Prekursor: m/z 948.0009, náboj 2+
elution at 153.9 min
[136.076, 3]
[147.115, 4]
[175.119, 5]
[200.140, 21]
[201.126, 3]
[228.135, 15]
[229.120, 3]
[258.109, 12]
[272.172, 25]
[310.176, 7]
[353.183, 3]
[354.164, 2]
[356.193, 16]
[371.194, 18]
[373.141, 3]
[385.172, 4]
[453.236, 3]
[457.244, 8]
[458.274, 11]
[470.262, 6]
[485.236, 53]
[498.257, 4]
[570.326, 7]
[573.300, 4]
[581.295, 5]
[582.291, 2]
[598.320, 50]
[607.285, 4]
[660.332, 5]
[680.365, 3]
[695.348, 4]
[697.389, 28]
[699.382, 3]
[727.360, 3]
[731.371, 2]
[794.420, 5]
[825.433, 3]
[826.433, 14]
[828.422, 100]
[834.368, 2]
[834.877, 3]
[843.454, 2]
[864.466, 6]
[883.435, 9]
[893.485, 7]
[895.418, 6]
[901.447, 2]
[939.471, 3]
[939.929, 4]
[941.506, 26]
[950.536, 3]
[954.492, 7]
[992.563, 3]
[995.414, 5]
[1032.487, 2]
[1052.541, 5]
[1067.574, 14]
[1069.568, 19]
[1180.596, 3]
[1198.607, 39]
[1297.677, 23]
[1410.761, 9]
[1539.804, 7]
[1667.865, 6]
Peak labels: 175.119 [y1 +R], 272.172 [y2 +P], 458.274 [y4 +SV], 573.300 [y5 +D], 660.332 [y6 +S], 731.371 [y7 +A], 828.422 [y8 +P], 941.506 [y9 +L], 1069.568 [y10 +Q], 1198.607 [y11 +E], 1297.677 [y12 +V], 1410.761 [y13 +L], 1539.804 [y14 +E], 1667.865 [y15 +Q], 228.135 [b2 +(+57.02)-AV], 356.193 [b3 +Q], 485.236 [b4 +E], 598.320 [b5 +L], 697.389 [b6 +V], 826.433 [b7 +E], 954.492 [b8 +Q], 1067.574 [b9 +L], 1052.541 [y10-NH3], 1180.596 [y11-H2O], 825.433 [y15-H2O++], 581.295 [b5-NH3], 680.365 [b6-NH3], 200.140 [a2], 457.244 [a4], 570.326 [a5], 201.126 [internal-VE-CO], 229.120 [internal-VE], 258.109 [internal-QE], 353.183 [internal-QEL-H2O], 371.194 [internal-QEL], 470.262 [internal-VQEL]
Assignment: (+57.02)-AVQELVEQLPASDSVPR (moderate, 75%)

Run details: Experimental condition: organism: Synechococcus; treatment: cyanophage infection. Digest: trypsin. Fragmentation: HCD; instrument: Q Exactive.